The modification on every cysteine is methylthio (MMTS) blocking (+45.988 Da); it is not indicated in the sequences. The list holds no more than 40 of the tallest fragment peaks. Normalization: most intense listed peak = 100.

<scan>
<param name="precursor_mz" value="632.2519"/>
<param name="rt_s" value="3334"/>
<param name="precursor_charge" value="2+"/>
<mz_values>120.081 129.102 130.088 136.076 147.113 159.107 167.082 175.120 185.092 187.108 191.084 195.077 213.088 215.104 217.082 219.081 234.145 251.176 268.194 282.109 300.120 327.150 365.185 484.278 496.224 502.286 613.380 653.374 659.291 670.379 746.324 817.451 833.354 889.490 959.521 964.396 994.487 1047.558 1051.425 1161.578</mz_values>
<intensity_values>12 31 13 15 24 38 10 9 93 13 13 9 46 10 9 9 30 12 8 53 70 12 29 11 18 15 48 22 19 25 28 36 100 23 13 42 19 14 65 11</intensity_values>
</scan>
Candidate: DPSMSSYMMSK
How sure: 90%
Lower-ranked matches: -
Mods: none
Formula: C51H82N12O19S3
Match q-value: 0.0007
Measured neutral mass: 1262.489 Da
Ions assigned:
129.102 → y(1)-H2O
130.088 → y(1)-NH3
136.076 → imm. Y
147.113 → y(1)
185.092 → a(2)
191.084 → SM-CO internal
195.077 → b(2)-H2O
213.088 → b(2)
219.081 → SM internal
234.145 → y(2)
282.109 → b(3)-H2O
300.120 → b(3)
365.185 → y(3)
496.224 → y(4)
659.291 → y(5)
746.324 → y(6)
833.354 → y(7)
964.396 → y(8)
1051.425 → y(9)

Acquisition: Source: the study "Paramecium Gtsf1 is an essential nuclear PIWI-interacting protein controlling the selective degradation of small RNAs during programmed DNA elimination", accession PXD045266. Origin (species): Paramecium triaurelia. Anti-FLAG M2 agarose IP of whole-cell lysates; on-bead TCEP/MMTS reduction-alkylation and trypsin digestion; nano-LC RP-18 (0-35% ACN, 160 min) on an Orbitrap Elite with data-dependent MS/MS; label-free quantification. Conditions of this sample: strain: 51; material: whole cells; time: about 1.5 h before onset of autogamy; extract: anti-FLAG immunoprecipitation. Digest: trypsin. Instrument of acquisition: LTQ Orbitrap Elite.